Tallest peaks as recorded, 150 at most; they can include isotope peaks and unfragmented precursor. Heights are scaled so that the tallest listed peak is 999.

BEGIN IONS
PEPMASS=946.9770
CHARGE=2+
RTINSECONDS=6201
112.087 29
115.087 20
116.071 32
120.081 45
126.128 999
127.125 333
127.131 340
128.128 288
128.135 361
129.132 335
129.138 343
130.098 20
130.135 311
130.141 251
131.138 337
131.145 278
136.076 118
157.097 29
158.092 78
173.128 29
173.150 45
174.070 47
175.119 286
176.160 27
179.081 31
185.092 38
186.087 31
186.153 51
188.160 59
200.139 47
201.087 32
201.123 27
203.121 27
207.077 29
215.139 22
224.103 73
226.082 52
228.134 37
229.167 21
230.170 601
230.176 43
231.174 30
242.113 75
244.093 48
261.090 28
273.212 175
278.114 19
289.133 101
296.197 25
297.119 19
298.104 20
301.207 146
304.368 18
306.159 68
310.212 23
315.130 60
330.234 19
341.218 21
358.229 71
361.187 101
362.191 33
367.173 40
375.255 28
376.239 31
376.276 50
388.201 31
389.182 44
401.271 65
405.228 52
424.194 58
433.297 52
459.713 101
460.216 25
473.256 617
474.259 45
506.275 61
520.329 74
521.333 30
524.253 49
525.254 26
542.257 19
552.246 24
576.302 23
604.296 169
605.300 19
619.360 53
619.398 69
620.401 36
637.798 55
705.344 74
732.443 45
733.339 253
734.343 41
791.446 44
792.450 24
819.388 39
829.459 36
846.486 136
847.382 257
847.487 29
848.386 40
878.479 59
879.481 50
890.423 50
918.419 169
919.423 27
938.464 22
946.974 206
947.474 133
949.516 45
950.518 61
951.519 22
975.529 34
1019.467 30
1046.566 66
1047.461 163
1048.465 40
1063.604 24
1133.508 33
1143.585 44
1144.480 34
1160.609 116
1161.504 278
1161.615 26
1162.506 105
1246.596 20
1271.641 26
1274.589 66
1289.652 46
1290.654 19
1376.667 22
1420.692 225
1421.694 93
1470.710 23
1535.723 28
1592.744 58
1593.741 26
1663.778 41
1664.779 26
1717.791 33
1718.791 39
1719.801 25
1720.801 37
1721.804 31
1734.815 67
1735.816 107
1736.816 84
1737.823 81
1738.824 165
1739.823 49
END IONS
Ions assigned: 126.13 is reporter ion, 473.26 is b3+, 230.17 is whole tag, 128.14 is reporter ion, 129.14 is reporter ion, 127.13 is reporter ion, 131.14 is reporter ion, 129.13 is reporter ion, 127.13 is reporter ion, 130.14 is reporter ion, 128.13 is reporter ion, 175.12 is y1+, 1161.50 is b9+, 131.15 is reporter ion, 847.38 is b6+, 733.34 is b5+, 130.14 is reporter ion, 1420.69 is y12+, 946.97 is p++, 273.21 is a1+, 918.42 is b7+, 604.30 is b4+, 1047.46 is b8+, 301.21 is b1+, 846.49 is y7+, 947.47 is p++ isotope, 1160.61 is y10+, 1162.51 is b9+ isotope, 289.13 is y2-NH3+, 1421.69 is y12+ isotope, 158.09 is y1-NH3+, 705.34 is a5+, 358.23 is b2+, 306.16 is y2+, 1274.59 is b10+, 1046.57 is y9+, 506.28 is y4+, 315.13 is int ENA, 1592.74 is y14+, 619.36 is y5+, 226.08 is int EN-H2O, 405.23 is y3+, 890.42 is a7+, 244.09 is int EN, 200.14 is int NI-CO, 1289.65 is y11+, 474.26 is b3+ isotope, 732.44 is y6+, 1143.59 is y10-NH3+, 734.34 is b5+ isotope, 1048.47 is b8+ isotope, 848.39 is b6+ isotope, 819.39 is a6+, 228.13 is int NI, 829.46 is y7-NH3+, 975.53 is y8+, 1144.48 is b9-NH3+, 1133.51 is a9+, 201.09 is int AE, 388.20 is y3-NH3+, 186.09 is int NA, 231.17 is whole tag isotope, 1019.47 is a8+, 112.09 is immonium R-NH3, 847.49 is y7+ isotope, 173.13 is int TV-CO, 1535.72 is y13+, 261.09 is int ME, 201.12 is int TV, 919.42 is b7+ isotope, 1161.62 is y10+ isotope, 1593.74 is y14+ isotope, 1271.64 is y11-H2O+, 1470.71 is b12-H2O+, 576.30 is a4+, 938.46 is p-NH3++, 215.14 is int LT, 341.22 is int NIL, 1246.60 is a10+, 605.30 is b4+ isotope, 330.23 is a2+, 297.12 is int ENA-H2O, 1290.65 is y11+ isotope
Best hit: [TMT6plex]-AGDMENAENILTVMR
Certainty: firm, 99%
Modifications: a TMT 6/10/11-plex tag on the N-terminus; Formula: C75[13C]4H134N21[15N]O27S2; Theoretical neutral mass: 1891.9335 Da; Bonds covered: 14 of 14; Protein's organism: Homo sapiens; Observed mass: 1891.939 Da

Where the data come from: The sample was sourced from Homo sapiens. The peptides result from digestion with trypsin. Data were collected with HCD fragmentation on Q Exactive HF.